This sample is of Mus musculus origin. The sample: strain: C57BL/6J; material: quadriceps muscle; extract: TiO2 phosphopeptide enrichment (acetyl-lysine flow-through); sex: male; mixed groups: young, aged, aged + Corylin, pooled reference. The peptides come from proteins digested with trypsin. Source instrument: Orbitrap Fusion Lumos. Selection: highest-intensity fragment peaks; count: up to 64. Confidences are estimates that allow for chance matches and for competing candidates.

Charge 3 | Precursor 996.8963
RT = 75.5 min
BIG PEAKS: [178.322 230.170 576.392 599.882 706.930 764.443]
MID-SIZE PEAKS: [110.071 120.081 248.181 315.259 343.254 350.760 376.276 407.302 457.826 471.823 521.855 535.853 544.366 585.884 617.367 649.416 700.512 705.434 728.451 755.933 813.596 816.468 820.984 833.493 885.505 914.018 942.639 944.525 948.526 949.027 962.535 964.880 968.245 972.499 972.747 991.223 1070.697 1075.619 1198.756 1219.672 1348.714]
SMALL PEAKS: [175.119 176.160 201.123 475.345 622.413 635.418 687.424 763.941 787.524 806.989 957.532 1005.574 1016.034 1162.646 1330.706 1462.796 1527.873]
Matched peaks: y1 +K(+229.16) 376.276; y2 +K(+72.02) 576.392; y3 +E 705.434; y4 +Q 833.493; y5 +E 962.535; y6 +L 1075.619; y7 +S 1162.646; y8 +G 1219.672; y9 +E 1348.714; b1 +(+229.16)-I 343.254; b2 +K(+229.16) 700.512; b2 2+ 350.760; b3 +L 813.596; b3 2+ 407.302; b4 +E 942.639; b4 2+ 471.823; b5 +Q 1070.697; b5 2+ 535.853; b6 +Q 1198.756; b6 2+ 599.882; b7 2+ +V 649.416; b8 2+ +D 706.930; b9 +D 1527.873; b9 2+ 764.443; b10 2+ +L 820.984; b11 2+ +E 885.505; b12 2+ +G 914.018; b13 2+ +S 957.532; y3-H2O 687.424; y4-NH3 816.468; y5-H2O 944.525; y9-H2O 1330.706; b9-NH3 2+ 755.933; b13-H2O 2+ 948.526; b13-NH3 2+ 949.027; a1 315.259; precursor-NH3 3+ 991.223; int SL 201.123; int K(+229.16)LEQ 728.451; tag ion 230.170
Ranked matches: {"(+229.16)-IK(+229.16)LEQQVDDLEGSLEQEK(+72.02)K(+229.16)": "moderate"}
Neutral mass: 2987.667 Da